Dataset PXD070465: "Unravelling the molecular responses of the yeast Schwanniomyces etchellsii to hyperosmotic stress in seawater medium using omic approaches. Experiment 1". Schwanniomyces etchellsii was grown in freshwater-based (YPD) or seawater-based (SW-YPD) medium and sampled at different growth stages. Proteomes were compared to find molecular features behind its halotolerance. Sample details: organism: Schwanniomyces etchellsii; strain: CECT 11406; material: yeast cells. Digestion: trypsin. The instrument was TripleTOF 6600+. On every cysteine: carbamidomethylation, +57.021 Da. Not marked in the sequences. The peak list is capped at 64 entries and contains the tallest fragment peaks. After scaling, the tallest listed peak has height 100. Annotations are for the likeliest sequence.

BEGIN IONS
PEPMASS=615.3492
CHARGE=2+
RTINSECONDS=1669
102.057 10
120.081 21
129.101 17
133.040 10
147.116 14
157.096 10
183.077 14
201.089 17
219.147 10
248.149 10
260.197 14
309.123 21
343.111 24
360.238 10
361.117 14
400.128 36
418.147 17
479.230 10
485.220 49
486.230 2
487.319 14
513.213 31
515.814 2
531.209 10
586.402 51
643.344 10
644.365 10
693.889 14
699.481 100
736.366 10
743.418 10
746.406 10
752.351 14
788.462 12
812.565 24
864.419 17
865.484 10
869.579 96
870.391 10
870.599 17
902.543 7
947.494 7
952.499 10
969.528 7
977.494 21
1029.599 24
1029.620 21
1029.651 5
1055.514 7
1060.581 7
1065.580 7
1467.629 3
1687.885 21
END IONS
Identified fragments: 147.116 -> y1 +K | 260.197 -> y2 +I | 487.319 -> y4 +NL | 586.402 -> y5 +V | 699.481 -> y6 +I | 812.565 -> y7 +I | 869.579 -> y8 +G | 1029.620 -> y9 +C | 201.089 -> b2 +EA | 361.117 -> b3 +C | 418.147 -> b4 +G | 183.077 -> b2-H2O | 343.111 -> b3-H2O | 400.128 -> b4-H2O | 513.213 -> b5-H2O | 952.499 -> b9-H2O | 1065.580 -> b10-H2O | 102.057 -> a1
Possible sequences:
#1 EACGIIVNLIK (firm)
Mods: only the fixed ones
Formula: C54H96N14O16S
Bonds covered: 8 of 10
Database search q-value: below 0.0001
Neutral mass: 1228.684 Da
Residues whose order the peaks leave open: E1-A2, N8-L9